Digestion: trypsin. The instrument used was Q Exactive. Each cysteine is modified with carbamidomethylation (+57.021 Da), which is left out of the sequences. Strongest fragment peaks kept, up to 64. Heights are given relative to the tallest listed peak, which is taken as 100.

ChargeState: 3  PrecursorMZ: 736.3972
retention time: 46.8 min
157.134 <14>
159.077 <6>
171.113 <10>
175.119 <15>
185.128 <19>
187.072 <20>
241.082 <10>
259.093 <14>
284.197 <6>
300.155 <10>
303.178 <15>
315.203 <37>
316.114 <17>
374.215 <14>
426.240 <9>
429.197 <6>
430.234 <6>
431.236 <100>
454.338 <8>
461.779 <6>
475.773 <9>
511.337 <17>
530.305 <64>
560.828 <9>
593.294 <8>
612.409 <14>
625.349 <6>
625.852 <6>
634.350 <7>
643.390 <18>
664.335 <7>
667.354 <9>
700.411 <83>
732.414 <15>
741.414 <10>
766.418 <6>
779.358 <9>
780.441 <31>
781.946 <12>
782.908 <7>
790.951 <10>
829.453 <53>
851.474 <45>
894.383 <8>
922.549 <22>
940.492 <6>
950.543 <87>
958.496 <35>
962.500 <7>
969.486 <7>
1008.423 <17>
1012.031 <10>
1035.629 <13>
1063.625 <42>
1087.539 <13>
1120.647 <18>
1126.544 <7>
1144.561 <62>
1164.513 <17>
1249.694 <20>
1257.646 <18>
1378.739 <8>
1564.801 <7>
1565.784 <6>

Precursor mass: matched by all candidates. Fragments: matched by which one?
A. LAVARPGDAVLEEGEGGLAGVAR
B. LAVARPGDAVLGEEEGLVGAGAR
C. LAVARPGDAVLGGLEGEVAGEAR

Final answer: B, LAVARPGDAVLGEEEGLVGAGAR.

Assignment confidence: high, 99%
What each peak is:
y1	175.119
y3	303.178
y4	374.215
y5	431.236
y6	530.305
y7	643.390
y8	700.411
y9	829.453
y10	958.496
y11	1087.539
y12	1144.561
y13	1257.646
y20 2+	962.500
y21 2+	1012.031
b2	185.128
b3	284.197
b5	511.337
b8	780.441
b9	851.474
b9 2+	426.240
b10	950.543
b10 2+	475.773
b11	1063.625
b12	1120.647
b12 2+	560.828
b13	1249.694
b13 2+	625.349
b14	1378.739
b16	1564.801
b16 2+	782.908
y10-H2O	940.492
y12-H2O	1126.544
a2	157.134
a10	922.549
a11	1035.629
internal DA-CO	159.077
internal AV	171.113
internal DA	187.072
internal EE-H2O	241.082
internal EE	259.093
internal LGE	300.155
internal GEE	316.114
internal LGEE	429.197
b13 2+ M+1	625.852